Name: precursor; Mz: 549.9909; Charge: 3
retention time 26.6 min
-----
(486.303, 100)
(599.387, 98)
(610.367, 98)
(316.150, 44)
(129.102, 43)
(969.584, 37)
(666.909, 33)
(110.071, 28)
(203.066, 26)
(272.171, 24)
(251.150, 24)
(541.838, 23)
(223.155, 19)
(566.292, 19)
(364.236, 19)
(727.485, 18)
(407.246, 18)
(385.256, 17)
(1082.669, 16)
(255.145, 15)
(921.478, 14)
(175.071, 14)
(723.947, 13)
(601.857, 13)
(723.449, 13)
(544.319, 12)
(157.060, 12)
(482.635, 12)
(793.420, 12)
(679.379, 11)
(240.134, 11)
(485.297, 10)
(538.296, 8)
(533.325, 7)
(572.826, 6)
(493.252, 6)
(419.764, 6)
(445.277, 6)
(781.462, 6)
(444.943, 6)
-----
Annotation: y(2) +PR at 272.171; y(3) +I at 385.256; y(4) +T at 486.303; y(5) +L at 599.387; y(6) +K at 727.485; y(8) +NQ at 969.584; y(8)++ at 485.297; y(9) +I at 1082.669; y(9)++ at 541.838; y(10)++ +H at 610.367; y(11)++ +I at 666.909; y(11)+++ at 444.943; y(12)++ +L at 723.449; y(12)+++ at 482.635; b(2) +SD at 203.066; b(3) +L at 316.150; b(5) +IH at 566.292; b(6) +I at 679.379; b(7) +N at 793.420; b(8) +Q at 921.478; y(2)-NH3 at 255.145; y(7)-NH3++ at 419.764; y(9)-NH3++ at 533.325; y(10)-NH3++ at 601.857; b(10)-H2O++ at 572.826; a(2) at 175.071; a(5) at 538.296; p-NH3+++ at 544.319; int IH-CO at 223.155; int IH at 251.150; int LIH at 364.236; int HINQ at 493.252; imm(H) at 110.071; y(11)+++ isotope at 445.277; y(12)++ isotope at 723.947
Hits:
1) SDLIHINQKLTIPR - 0.99
Formula: C73H126N22O21
Calculated mass: 1646.9468 Da
Backbone bonds with an ion: 11 of 13
Species: Akkermansia muciniphila
Precursor neutral mass: 1646.951 Da

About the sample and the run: The sample under study is from Akkermansia muciniphila ATCC BAA-835. Recorded for this sample: strain: MucT (ATCC BAA-835); material: cells; medium: basal medium; treatment: vehicle control; time: 12 h. Proteolysis: trypsin. How were the spectra acquired? On Orbitrap Exploris 480, using HCD.